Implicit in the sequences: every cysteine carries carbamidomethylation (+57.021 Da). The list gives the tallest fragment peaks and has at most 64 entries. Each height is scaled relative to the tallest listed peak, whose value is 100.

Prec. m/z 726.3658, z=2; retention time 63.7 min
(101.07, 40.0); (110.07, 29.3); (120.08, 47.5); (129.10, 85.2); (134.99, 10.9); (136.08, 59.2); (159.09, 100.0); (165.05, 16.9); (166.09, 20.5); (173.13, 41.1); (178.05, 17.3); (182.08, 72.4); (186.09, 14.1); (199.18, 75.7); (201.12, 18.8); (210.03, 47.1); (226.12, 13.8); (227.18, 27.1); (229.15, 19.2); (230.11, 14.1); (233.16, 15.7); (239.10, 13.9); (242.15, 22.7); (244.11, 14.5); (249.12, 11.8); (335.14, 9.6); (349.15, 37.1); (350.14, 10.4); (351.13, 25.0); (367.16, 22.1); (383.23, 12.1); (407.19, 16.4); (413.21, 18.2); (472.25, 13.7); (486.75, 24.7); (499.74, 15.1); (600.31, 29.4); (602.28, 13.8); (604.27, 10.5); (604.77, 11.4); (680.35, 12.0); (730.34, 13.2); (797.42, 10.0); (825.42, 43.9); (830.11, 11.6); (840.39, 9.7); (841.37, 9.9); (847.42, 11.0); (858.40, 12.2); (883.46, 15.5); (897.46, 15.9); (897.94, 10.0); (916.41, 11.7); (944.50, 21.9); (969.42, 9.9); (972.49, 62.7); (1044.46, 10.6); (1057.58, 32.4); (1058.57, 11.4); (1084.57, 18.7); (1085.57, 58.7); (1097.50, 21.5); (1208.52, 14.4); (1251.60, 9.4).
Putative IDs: {"TVDRQPQFIQGY": "confident"}
Mods: none; Formula: C65H98N18O20; Precursor mass error: -2.4 ppm; Matched intensity: 43%; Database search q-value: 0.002; Protein match: Roundabout homolog 2 (ROBO2, Q9HCK4); Residues: 657-668; Order not shown by the fragments: T1-V2, D3-R4, P6-Q7
Peak annotations: y1 (182.08); b8 (972.49); imm Y (136.08); b9 (1085.57); imm F (120.08); b7 (825.42); a2 (173.13); imm Q (101.07); y3-18 (349.15); a9 (1057.58); b5 (600.31); b8^2+ (486.75); y3 (367.16); a8 (944.50); b2 (201.12); b7^2+ (413.21); y2 (239.10); b4 (472.25); y3-17 (350.14); y10 (1251.60)

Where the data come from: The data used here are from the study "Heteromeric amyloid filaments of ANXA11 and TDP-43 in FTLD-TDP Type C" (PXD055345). The biological source of the sample is Homo sapiens. Sample conditions: material: prefrontal cortex, sarkosyl-insoluble filament extract; clinical group: FTLD-TDP type C; extract: sarkosyl-insoluble, chymotrypsin digest; fraction: 3. Proteins were cut into peptides with chymotrypsin. These are HCD spectra acquired on Q Exactive Plus.